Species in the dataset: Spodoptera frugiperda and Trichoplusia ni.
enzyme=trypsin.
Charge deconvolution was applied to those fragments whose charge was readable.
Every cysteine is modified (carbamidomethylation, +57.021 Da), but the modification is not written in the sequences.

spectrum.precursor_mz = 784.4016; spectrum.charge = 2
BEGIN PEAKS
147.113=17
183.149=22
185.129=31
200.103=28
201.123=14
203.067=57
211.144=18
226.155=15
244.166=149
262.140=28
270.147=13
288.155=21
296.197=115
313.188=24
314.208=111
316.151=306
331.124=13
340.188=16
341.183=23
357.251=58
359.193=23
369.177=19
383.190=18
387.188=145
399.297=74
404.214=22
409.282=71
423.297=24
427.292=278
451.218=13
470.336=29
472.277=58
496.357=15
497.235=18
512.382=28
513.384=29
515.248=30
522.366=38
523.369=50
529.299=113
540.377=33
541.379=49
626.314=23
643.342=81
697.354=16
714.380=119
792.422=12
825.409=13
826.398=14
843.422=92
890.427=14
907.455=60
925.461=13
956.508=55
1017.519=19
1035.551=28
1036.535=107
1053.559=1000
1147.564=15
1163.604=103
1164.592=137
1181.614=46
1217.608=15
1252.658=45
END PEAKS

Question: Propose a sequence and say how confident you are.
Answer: SDLAQPLEANGPLDK (prob. 0.98)

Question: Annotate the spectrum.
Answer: 1053.56: y10+ | 316.15: b3+ | 387.19: b4+ | 1164.59: y11-NH3+ | 714.38: y7+ | 529.30: y5+ | 1036.54: y10-NH3+ | 1163.60: y11-H2O+ | 843.42: y8+ | 643.34: y6+ | 907.46: b9-H2O+ | 472.28: y4+ | 203.07: b2+ | 956.51: y9+ | 1181.61: y11+ | 1252.66: y12+ | 185.13: int. LA | 515.25: b5+ | 262.14: y2+ | 200.10: int. AQ | 1035.55: y10-H2O+ | 313.19: int. LAQ | 359.19: a4+ | 626.31: y6-NH3+ | 183.15: int. PL-CO | 288.16: a3+ | 369.18: b4-H2O+ | 497.24: b5-H2O+ | 211.14: int. PL | 383.19: int. GPLD | 147.11: y1+ | 340.19: int. PLE | 697.35: y7-NH3+ | 826.40: y8-NH3+ | 925.46: b9+ | 825.41: y8-H2O+

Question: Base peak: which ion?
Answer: The m/z 1053.559 peak is y10+, meaning the last 10 residues (PLEANGPLDK), charge 1+.

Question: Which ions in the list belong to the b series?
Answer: b2, b3, b4, b5 and b9.

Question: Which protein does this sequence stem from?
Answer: Constitutive coactivator of PPAR-gamma-like protein 1 isoform X1 (LOC113502610, A0A7E5WH63, Trichoplusia ni), residues 924 to 938.

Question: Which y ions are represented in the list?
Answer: y1, y2, y4, y5, y6, y7, y8, y9, y10, y11 and y12.